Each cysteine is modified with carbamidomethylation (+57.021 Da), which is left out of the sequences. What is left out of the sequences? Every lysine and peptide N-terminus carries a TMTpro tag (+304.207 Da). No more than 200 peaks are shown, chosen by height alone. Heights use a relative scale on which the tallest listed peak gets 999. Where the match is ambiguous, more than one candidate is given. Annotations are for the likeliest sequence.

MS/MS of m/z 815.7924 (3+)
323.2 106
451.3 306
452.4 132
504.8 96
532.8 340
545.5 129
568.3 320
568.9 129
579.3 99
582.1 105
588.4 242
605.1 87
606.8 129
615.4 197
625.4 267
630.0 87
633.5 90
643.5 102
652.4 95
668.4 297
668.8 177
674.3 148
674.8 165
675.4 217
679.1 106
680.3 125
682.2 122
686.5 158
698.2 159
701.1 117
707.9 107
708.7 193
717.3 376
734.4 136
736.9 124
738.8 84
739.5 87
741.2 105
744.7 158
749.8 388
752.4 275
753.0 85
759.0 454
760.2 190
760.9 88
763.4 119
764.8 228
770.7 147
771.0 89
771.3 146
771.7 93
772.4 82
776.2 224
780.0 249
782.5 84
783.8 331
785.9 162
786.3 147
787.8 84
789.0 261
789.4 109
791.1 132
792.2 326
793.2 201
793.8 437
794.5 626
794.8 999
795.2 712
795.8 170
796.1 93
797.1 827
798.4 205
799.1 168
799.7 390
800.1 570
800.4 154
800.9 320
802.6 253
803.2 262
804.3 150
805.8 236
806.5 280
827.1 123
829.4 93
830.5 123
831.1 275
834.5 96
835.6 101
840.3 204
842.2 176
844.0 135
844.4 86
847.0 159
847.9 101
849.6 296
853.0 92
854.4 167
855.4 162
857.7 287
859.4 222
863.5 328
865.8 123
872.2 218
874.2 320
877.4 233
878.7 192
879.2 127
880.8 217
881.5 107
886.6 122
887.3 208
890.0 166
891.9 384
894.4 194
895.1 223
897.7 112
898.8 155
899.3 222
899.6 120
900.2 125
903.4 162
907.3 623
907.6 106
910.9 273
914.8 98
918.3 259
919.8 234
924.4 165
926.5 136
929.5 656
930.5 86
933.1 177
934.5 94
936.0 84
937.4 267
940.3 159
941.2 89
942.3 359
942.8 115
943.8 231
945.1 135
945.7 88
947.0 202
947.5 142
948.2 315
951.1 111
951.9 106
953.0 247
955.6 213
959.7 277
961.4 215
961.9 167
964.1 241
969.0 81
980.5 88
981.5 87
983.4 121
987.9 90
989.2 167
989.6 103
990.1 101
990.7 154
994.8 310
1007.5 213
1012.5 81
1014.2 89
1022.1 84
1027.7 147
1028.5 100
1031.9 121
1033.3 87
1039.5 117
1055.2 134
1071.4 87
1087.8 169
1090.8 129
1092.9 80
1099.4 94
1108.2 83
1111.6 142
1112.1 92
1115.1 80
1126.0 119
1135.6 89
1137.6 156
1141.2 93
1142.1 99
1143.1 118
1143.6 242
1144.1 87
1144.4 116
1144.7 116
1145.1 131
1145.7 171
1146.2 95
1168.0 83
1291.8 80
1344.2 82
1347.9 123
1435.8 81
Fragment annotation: 929.5 = b14 2+, 717.3 = y3, 783.8 = b12 2+, 568.3 = b8 2+, 451.3 = y1, 588.4 = y2 or a3, 964.1 = y14 2+, 894.4 = b5, 1135.6 = b8
ID: LTPFMLGALVAM(+15.99)YEHK (fairly confident)
Modified residues: oxidation on M12 | Chemical formula: C101[13C]14H183N21[15N]4O28S2 | Error: +4.0 ppm | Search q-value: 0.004

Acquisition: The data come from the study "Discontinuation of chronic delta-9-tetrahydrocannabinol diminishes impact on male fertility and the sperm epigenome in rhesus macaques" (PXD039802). Sample species: Macaca mulatta. Sample details: run type: fraction series; material: seminal fluid; mixed conditions: pre-THC, moderate THC, heavy THC and post-discontinuation samples plus pooled reference. Digestion protease: trypsin. The spectra were recorded on Orbitrap Fusion. The fragment scans are low resolution (about ±0.5 m/z).